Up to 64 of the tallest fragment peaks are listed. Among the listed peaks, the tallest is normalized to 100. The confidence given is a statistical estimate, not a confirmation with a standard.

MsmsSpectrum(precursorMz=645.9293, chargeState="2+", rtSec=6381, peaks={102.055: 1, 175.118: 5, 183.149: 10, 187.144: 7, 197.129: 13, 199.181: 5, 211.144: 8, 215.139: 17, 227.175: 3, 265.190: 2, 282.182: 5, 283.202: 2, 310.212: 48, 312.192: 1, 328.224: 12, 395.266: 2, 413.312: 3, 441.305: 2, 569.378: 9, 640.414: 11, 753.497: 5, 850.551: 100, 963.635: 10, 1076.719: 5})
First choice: LTILPIAPLLAR
Assignment confidence: 0.99
Modifications: none
Calculated monoisotopic mass: 1289.8435 Da
Explained intensity: 97%
Cleavages seen: 7 of 11
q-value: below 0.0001
Neutral mass: 1289.844 Da
Fragment annotation: 175.118 -> y1, 183.149 -> int LP-CO, 187.144 -> a2, 197.129 -> b2-H2O, 199.181 -> int IL-CO, 211.144 -> int LP, 215.139 -> b2, 227.175 -> int IL, 282.182 -> int PIA, 310.212 -> b3-H2O, 328.224 -> b3, 395.266 -> int LPIA, 413.312 -> a4, 441.305 -> b4, 569.378 -> y5, 640.414 -> y6, 753.497 -> y7, 850.551 -> y8, 963.635 -> y9, 1076.719 -> y10

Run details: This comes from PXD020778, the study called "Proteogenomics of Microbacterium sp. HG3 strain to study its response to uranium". Species: Microbacterium sp. Sample details: strain: HG3. For digestion, trypsin was used. Source instrument: Q Exactive HF.